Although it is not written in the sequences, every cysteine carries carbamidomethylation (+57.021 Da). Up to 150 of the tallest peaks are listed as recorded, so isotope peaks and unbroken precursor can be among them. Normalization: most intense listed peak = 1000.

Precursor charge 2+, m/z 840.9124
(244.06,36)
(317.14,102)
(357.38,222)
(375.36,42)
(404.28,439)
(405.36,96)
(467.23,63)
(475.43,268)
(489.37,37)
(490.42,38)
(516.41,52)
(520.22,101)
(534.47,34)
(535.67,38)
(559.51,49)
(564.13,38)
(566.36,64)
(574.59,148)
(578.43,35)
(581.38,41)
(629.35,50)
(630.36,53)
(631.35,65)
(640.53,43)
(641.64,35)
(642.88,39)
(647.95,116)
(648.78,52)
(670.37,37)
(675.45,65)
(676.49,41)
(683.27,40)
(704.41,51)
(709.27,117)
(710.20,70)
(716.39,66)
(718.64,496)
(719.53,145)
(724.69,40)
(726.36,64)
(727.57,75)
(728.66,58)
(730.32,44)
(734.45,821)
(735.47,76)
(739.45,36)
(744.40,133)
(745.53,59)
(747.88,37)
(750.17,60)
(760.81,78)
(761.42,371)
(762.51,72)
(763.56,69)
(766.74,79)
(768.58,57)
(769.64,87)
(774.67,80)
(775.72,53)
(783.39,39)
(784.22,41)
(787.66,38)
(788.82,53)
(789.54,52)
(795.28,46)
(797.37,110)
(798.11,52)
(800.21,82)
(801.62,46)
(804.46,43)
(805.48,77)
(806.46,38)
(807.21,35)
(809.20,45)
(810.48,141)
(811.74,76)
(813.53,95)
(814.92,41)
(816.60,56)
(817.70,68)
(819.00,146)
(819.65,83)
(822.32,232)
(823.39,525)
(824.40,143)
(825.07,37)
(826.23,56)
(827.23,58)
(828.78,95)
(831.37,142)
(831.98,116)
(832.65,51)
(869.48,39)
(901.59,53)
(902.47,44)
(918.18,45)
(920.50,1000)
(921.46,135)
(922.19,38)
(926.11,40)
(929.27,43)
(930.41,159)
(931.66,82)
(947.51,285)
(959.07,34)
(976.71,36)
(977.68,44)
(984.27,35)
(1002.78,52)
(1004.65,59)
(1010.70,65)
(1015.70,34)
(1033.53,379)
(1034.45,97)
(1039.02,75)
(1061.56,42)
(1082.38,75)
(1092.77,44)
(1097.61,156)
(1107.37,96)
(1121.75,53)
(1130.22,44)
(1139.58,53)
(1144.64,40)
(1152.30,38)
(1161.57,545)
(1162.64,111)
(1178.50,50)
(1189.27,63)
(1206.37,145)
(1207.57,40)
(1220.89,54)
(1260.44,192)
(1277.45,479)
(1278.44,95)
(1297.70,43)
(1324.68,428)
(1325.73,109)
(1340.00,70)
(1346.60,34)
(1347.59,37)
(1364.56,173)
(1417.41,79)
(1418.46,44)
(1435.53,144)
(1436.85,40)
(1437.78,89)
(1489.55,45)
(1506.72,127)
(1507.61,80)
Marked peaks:
| m/z | ion |
|---|---|
| 244.06 | b2 |
| 317.14 | y3 |
| 357.38 | b3 |
| 404.28 | y4 |
| 405.36 | y4 13C |
| 475.43 | y5 |
| 520.22 | b4 |
| 574.59 | y6 |
| 630.36 | b5-H2O |
| 631.35 | b5-NH3 |
| 716.39 | y7-H2O |
| 734.45 | y7 |
| 735.47 | y7 13C |
| 744.40 | b6-NH3 |
| 745.53 | b6-NH3 13C |
| 761.42 | b6 |
| 762.51 | b6 13C |
| 831.98 | precursor-H2O++ |
| 920.50 | y8 |
| 921.46 | y8 13C |
| 930.41 | b7-NH3 |
| 947.51 | b7 |
| 1033.53 | y9 |
| 1034.45 | y9 13C |
| 1107.37 | b8 |
| 1144.64 | y10-NH3 |
| 1161.57 | y10 |
| 1162.64 | y10 13C |
| 1206.37 | b9 |
| 1207.57 | b9 13C |
| 1277.45 | b10 |
| 1278.44 | b10 13C |
| 1324.68 | y11 |
| 1325.73 | y11 13C |
| 1346.60 | b11-H2O |
| 1347.59 | b11-NH3 |
| 1364.56 | b11 |
| 1435.53 | b12 |
| 1437.78 | y12 |
| 1506.72 | b13 |
| 1507.61 | b13 13C |
Best hit: NELYQLWCVASAAR 99%
Precursor error: +0.8 ppm
Matched intensity: 51%
Backbone bonds with an ion: 12 of 13
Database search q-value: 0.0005
Taxon: Saccharomyces cerevisiae
Order not fixed by the main ion series: N1-E2

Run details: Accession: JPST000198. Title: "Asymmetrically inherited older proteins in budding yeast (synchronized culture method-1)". The analysed material came from Saccharomyces cerevisiae. Recorded for this sample: material: mother cells; treatment: alpha-factor synchronization; time: one cell cycle after G1 release; fraction: fraction 9. Protease: trypsin. Instrument for these spectra: LTQ Orbitrap. Expect fragment mass errors of up to 0.5 m/z.